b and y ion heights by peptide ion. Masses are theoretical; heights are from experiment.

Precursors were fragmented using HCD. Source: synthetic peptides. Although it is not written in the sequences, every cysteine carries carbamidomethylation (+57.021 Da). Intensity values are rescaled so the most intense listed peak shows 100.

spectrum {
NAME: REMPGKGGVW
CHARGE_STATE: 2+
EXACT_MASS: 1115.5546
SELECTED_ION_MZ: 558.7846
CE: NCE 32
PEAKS
(205.097 76%) "y(1)"
(286.151 13%) "b(2)"
(304.166 17%) "y(2)"
(350.184 4%) "b(6)^2"
(361.187 2%) "y(3)"
(378.695 12%) "b(7)^2"
(407.205 68%) "b(8)^2"
(416.213 3%) "y(8)^2"
(417.191 100%) "b(3)"
(456.740 51%) "b(9)^2"
(514.244 3%) "b(4)"
(546.303 3%) "y(5)"
(571.266 52%) "b(5)"
(603.325 4%) "y(6)"
(699.361 69%) "b(6)"
(700.378 34%) "y(7)"
(756.382 22%) "b(7)"
(813.404 44%) "b(8)"
(831.418 5%) "y(8)"
(912.472 40%) "b(9)"
(960.461 2%) "y(9)"
}

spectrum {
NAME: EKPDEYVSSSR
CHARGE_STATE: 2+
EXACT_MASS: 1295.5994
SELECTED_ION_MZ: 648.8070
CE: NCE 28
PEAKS
(175.119 1%) "y(1)"
(258.145 3%) "b(2)"
(349.183 2%) "y(3)"
(436.215 8%) "y(4)"
(520.238 46%) "y(9)^2"
(535.283 7%) "y(5)"
(584.286 9%) "y(10)^2"
(698.347 9%) "y(6)"
(827.389 10%) "y(7)"
(942.416 6%) "y(8)"
(1039.469 100%) "y(9)"
}

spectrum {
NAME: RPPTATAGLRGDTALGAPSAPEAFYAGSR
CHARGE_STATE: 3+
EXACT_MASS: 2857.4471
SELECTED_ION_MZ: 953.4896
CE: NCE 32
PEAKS
(597.323 100%) "b(12)^2"
(771.378 29%) "y(7)"
(803.937 29%) "b(17)^2"
(931.498 29%) "b(20)^2"
(997.474 29%) "y(9)"
(1044.545 14%) "b(22)^2"
(1252.596 43%) "y(12)"
(1303.154 14%) "y(27)^2"
(1351.680 43%) "y(28)^2"
(1665.823 14%) "y(17)"
}

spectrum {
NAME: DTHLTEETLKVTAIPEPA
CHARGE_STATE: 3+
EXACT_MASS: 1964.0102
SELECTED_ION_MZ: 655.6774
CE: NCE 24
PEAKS
(187.108 100%) "y(2)"
(354.141 3%) "b(3)"
(413.203 16%) "y(4)"
(467.225 4%) "b(4)"
(568.273 2%) "b(5)"
(634.330 2%) "b(11)^2"
(684.854 3%) "b(12)^2"
(697.315 1%) "b(6)"
(720.372 17%) "b(13)^2"
(776.914 49%) "b(14)^2"
(825.441 5%) "b(15)^2"
(826.358 3%) "b(7)"
(889.962 31%) "b(16)^2"
(927.405 2%) "b(8)"
(1040.490 5%) "b(9)"
}

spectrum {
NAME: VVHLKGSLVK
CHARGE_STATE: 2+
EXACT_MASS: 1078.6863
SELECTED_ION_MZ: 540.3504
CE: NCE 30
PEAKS
(147.113 22%) "y(1)"
(199.144 5%) "b(2)"
(246.181 5%) "y(2)"
(336.203 25%) "b(3)"
(417.763 2%) "b(8)^2"
(441.282 100%) "y(8)^2"
(449.287 8%) "b(4)"
(467.298 4%) "b(9)^2"
(490.816 19%) "y(9)^2"
(503.319 9%) "y(5)"
(577.382 3%) "b(5)"
(631.414 16%) "y(6)"
(721.436 1%) "b(7)"
(744.498 20%) "y(7)"
(834.520 5%) "b(8)"
(881.557 17%) "y(8)"
(933.588 10%) "b(9)"
}

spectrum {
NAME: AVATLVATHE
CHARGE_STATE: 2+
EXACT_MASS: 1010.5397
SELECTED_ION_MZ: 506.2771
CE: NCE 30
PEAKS
(171.113 29%) "b(2)"
(242.150 8%) "b(3)"
(285.119 6%) "y(2)"
(343.198 6%) "b(4)"
(386.167 4%) "y(3)"
(456.282 14%) "b(5)"
(457.204 11%) "y(4)"
(555.350 9%) "b(6)"
(556.273 100%) "y(5)"
(669.357 5%) "y(6)"
(770.404 7%) "y(7)"
(841.441 16%) "y(8)"
}

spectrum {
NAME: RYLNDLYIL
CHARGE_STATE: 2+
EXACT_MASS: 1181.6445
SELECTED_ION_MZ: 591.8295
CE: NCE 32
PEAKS
(132.102 6%) "y(1)"
(245.186 15%) "y(2)"
(331.666 3%) "b(5)^2"
(433.256 2%) "b(3)"
(547.299 2%) "b(4)"
(662.326 50%) "b(5)"
(775.410 62%) "b(6)"
(938.473 100%) "b(7)"
(1051.557 8%) "b(8)"
}

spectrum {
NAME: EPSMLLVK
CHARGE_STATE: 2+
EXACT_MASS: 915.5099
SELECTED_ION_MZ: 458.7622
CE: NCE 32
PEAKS
(147.113 80%) "y(1)"
(246.181 81%) "y(2)"
(359.265 62%) "y(3)"
(394.241 21%) "y(7)^2"
(472.349 85%) "y(4)"
(603.390 26%) "y(5)"
(690.422 100%) "y(6)"
(787.475 2%) "y(7)"
}

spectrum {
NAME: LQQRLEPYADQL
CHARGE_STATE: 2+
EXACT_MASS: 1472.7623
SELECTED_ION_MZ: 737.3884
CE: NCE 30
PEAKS
(132.102 2%) "y(1)"
(242.150 30%) "b(2)"
(260.160 13%) "y(2)"
(370.208 1%) "b(3)"
(375.187 7%) "y(3)"
(384.722 2%) "b(6)^2"
(433.248 12%) "b(7)^2"
(446.225 3%) "y(4)"
(514.780 10%) "b(8)^2"
(526.310 7%) "b(4)"
(550.298 16%) "b(9)^2"
(607.812 11%) "b(10)^2"
(609.288 1%) "y(5)"
(639.394 9%) "b(5)"
(671.841 5%) "b(11)^2"
(706.341 28%) "y(6)"
(768.436 100%) "b(6)"
(865.489 3%) "b(7)"
(1028.552 25%) "b(8)"
(1099.589 31%) "b(9)"
(1214.616 33%) "b(10)"
(1232.627 6%) "y(10)"
(1342.675 2%) "b(11)"
}

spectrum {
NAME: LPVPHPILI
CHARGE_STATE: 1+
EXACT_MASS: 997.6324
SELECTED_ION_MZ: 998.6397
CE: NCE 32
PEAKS
(211.144 70%) "b(2)"
(245.186 23%) "y(2)"
(455.323 100%) "y(4)"
(544.324 65%) "b(5)"
(689.434 94%) "y(6)"
(754.461 23%) "b(7)"
(788.503 14%) "y(7)"
(867.545 18%) "b(8)"
}

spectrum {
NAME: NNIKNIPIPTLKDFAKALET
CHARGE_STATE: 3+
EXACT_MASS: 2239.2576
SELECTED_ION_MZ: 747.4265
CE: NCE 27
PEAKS
(120.066 22%) "y(1)"
(229.093 78%) "b(2)"
(249.108 11%) "y(2)"
(342.177 33%) "b(3)"
(362.192 11%) "y(3)"
(397.730 56%) "b(7)^2"
(568.322 11%) "y(10)^2"
(584.315 22%) "b(5)"
(632.361 11%) "y(6)"
(667.372 100%) "y(12)^2"
(697.399 89%) "b(6)"
(731.425 11%) "b(13)^2"
(772.440 67%) "y(14)^2"
(794.452 22%) "b(7)"
(828.982 11%) "y(15)^2"
(840.478 22%) "b(15)^2"
(886.004 33%) "y(16)^2"
(894.457 33%) "y(8)"
(904.525 22%) "b(16)^2"
(907.536 89%) "b(8)"
(940.044 22%) "b(17)^2"
(950.051 56%) "y(17)^2"
(1022.552 22%) "y(9)"
(1105.636 22%) "b(10)"
(1333.736 44%) "y(12)"
}

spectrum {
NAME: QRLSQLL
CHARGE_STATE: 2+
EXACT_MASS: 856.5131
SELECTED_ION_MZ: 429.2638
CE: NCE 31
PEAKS
(132.102 26%) "y(1)"
(243.145 1%) "b(4)^2"
(245.186 8%) "y(2)"
(285.167 6%) "b(2)"
(307.174 3%) "b(5)^2"
(398.251 5%) "b(3)"
(485.283 17%) "b(4)"
(613.342 100%) "b(5)"
(726.426 20%) "b(6)"
}

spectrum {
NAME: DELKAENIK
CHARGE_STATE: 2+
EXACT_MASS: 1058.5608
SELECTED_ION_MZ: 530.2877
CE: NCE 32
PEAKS
(147.113 35%) "y(1)"
(245.077 100%) "b(2)"
(260.197 6%) "y(2)"
(351.711 14%) "y(6)^2"
(358.161 12%) "b(3)"
(374.240 13%) "y(3)"
(408.253 32%) "y(7)^2"
(472.774 12%) "y(8)^2"
(503.282 11%) "y(4)"
(557.293 5%) "b(5)"
(574.320 77%) "y(5)"
(686.336 6%) "b(6)"
(702.414 92%) "y(6)"
(800.378 23%) "b(7)"
(815.499 44%) "y(7)"
(913.463 7%) "b(8)"
}